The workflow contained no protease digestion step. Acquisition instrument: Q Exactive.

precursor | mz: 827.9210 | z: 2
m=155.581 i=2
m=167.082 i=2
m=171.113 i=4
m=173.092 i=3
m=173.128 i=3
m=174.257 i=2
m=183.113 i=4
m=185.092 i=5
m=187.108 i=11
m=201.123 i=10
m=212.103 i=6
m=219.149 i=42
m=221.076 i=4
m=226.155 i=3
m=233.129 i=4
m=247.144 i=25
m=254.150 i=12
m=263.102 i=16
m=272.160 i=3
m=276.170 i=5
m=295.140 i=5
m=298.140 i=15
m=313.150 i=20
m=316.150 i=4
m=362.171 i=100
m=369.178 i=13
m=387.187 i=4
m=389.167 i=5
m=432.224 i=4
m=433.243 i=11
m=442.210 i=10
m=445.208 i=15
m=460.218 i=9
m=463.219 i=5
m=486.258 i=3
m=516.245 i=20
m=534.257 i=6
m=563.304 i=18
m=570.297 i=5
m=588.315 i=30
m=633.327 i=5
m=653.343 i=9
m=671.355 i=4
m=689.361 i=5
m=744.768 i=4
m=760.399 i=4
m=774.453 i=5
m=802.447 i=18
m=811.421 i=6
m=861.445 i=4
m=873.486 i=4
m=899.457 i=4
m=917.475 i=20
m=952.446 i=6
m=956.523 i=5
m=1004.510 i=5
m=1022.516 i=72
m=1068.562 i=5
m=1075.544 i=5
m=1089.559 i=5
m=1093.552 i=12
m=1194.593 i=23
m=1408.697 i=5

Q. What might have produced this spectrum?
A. VFDVTAPNTFKTLDS
Conf.: 0.99

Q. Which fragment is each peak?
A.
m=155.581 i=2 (?)
m=167.082 i=2 (?)
m=171.113 i=4 (?)
m=173.092 i=3 (TA internal)
m=173.128 i=3 (VT-28 internal)
m=174.257 i=2 (?)
m=183.113 i=4 (VT-18 internal)
m=185.092 i=5 (?)
m=187.108 i=11 (?)
m=201.123 i=10 (VT internal)
m=212.103 i=6 (PN internal)
m=219.149 i=42 (a2)
m=221.076 i=4 (y2)
m=226.155 i=3 (?)
m=233.129 i=4 (?)
m=247.144 i=25 (b2)
m=254.150 i=12 (VTA-18 internal)
m=263.102 i=16 (FD internal)
m=272.160 i=3 (VTA internal)
m=276.170 i=5 (FK internal)
m=295.140 i=5 (PNT-18 internal)
m=298.140 i=15 (?)
m=313.150 i=20 (PNT internal)
m=316.150 i=4 (y3-18)
m=362.171 i=100 (b3)
m=369.178 i=13 (?)
m=387.187 i=4 (DVTA internal)
m=389.167 i=5 (?)
m=432.224 i=4 (?)
m=433.243 i=11 (?)
m=442.210 i=10 (?)
m=445.208 i=15 (?)
m=460.218 i=9 (PNTF internal)
m=463.219 i=5 (FDVT internal)
m=486.258 i=3 (?)
m=516.245 i=20 (?)
m=534.257 i=6 (?)
m=563.304 i=18 (y5)
m=570.297 i=5 (?)
m=588.315 i=30 (PNTFK internal)
m=633.327 i=5 (b6)
m=653.343 i=9 (?)
m=671.355 i=4 (?)
m=689.361 i=5 (PNTFKT internal)
m=744.768 i=4 (?)
m=760.399 i=4 (?)
m=774.453 i=5 (?)
m=802.447 i=18 (?)
m=811.421 i=6 (y7)
m=861.445 i=4 (?)
m=873.486 i=4 (?)
m=899.457 i=4 (?)
m=917.475 i=20 (?)
m=952.446 i=6 (?)
m=956.523 i=5 (?)
m=1004.510 i=5 (y9-18)
m=1022.516 i=72 (y9)
m=1068.562 i=5 (?)
m=1075.544 i=5 (y10-18)
m=1089.559 i=5 (?)
m=1093.552 i=12 (y10)
m=1194.593 i=23 (y11)
m=1408.697 i=5 (y13)

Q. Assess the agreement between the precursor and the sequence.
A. Computed m/z 827.9198, giving +1.5 ppm error.

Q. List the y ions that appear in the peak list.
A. y2, y5, y7, y9, y10, y11 and y13.

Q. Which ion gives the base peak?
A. The ion b3 gives the peak at m/z 362.171; it corresponds to the first 3 residues (VFD), charge 1+.